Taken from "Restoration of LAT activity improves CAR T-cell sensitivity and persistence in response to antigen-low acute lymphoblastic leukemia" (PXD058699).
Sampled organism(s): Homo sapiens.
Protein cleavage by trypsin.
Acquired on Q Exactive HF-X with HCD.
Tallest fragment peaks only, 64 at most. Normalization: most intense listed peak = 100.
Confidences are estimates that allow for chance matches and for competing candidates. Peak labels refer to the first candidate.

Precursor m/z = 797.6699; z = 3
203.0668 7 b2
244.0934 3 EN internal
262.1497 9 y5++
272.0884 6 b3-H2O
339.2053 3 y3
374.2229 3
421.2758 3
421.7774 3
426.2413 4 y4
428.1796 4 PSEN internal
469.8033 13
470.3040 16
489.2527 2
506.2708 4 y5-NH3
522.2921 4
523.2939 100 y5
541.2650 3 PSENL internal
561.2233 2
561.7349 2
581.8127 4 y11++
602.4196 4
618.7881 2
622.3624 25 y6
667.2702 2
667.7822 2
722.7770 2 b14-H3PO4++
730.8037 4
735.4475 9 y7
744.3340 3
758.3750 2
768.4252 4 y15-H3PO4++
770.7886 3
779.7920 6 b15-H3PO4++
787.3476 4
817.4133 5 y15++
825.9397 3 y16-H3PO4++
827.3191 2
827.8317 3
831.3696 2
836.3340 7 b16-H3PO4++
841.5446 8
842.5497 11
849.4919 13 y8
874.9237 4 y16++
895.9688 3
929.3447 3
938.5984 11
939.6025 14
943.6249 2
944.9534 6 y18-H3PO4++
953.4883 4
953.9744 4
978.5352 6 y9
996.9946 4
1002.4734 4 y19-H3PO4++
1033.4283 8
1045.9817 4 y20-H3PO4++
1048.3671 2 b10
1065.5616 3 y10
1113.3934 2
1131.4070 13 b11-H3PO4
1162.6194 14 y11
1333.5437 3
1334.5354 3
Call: DSSDS[Phospho]ADGR[Label:13C(6)]AT[Phospho]PSENLVPSSAR[Label:13C(6)]
Certainty: 95%
Other possibilities: none
PTMs: phosphorylation on S5, a heavy SILAC label on R9, phosphorylation on T11 and a heavy SILAC label on R22 | Chemical formula: C75[13C]12H145N29O45P2 | Calculated mass: 2389.9827 Da | Mass error: +2.2 ppm | Matched intensity: 63% | Bonds covered: 13 of 21 | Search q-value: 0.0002 | Protein: Cleavage and polyadenylation specificity factor subunit 7 (CPSF7, Q8N684) | Residues: 193-214 | Measured neutral mass: 2389.988 Da | Residues the ladder does not order: D1-S2, S3-A6, G8-A10, S20-R22